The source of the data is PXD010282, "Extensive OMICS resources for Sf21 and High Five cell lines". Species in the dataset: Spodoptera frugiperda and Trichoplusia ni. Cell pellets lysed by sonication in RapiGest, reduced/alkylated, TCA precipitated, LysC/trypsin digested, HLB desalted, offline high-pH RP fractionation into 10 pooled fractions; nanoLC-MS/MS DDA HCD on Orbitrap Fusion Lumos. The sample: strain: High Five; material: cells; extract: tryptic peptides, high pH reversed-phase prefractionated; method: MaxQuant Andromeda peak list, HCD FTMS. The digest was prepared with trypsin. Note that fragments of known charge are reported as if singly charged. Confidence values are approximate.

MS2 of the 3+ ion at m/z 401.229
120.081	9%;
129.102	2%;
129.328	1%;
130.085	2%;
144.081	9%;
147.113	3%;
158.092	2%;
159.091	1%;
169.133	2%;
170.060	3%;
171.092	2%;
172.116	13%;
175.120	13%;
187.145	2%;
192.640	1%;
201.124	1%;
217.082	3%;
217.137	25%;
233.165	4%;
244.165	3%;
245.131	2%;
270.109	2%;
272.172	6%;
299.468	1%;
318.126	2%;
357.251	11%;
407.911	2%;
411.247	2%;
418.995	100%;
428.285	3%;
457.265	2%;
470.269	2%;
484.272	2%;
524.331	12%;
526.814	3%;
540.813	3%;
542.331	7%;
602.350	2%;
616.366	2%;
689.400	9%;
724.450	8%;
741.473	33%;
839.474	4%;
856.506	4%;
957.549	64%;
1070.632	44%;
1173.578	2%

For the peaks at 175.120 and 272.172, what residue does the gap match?
A difference of 97.052 is observed; it matches proline (P), residue mass 97.053.

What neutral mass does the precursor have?
1200.665 Da, which is the difference m/z − 1.00728 multiplied by 3.

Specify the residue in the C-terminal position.
Arginine, written R.

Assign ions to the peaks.
y1-NH3 158.092, y1 175.120, TV internal 201.124, TD internal 217.082, a2 217.137, b2 245.131, y2 272.172, y3-NH3 411.247, y8-H2O²⁺ 470.269, y4-NH3 524.331, y9-H2O²⁺ 526.814, y6-NH3 724.450, y6 741.473, y7-NH3 839.474, y7 856.506, y8 957.549, y9 1070.632

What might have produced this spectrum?
MLTDTVLRPR
Confidence: 0.99
Lower-ranked matches: nothing close

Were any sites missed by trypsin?
Zero.